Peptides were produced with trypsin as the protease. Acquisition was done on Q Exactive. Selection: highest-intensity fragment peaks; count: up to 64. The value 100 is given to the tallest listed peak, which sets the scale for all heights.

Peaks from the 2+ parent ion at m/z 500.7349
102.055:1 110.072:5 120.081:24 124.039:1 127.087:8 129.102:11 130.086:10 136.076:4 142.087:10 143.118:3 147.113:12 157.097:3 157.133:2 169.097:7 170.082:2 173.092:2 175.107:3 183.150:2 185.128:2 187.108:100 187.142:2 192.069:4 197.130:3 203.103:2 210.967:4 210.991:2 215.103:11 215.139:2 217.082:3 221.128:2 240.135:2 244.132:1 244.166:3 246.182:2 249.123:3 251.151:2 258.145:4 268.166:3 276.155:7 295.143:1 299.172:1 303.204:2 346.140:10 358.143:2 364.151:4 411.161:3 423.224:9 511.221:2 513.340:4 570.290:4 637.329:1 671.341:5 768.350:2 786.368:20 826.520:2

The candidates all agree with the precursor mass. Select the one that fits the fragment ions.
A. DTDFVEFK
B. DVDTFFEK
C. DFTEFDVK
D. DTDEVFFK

B, sequence DVDTFFEK. Count of matched b and y ions: 3 for A, 7 for B, 4 for C and 2 for D.

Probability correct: 99%
Assigned peaks: y1+ = 147.113; y2+ = 276.155; y3+ = 423.224; y4+ = 570.290; y5+ = 671.341; y6+ = 786.368; b2+ = 215.103; y1-H2O+ = 129.102; y1-NH3+ = 130.086; y2-H2O+ = 258.145; y6-H2O+ = 768.350; a2+ = 187.108; DT internal = 217.082; TF-CO internal = 221.128; TF internal = 249.123; FF internal = 295.143; DTF-H2O internal = 346.140; DTF internal = 364.151; DTFF internal = 511.221; Imm-E = 102.055; Imm-F = 120.081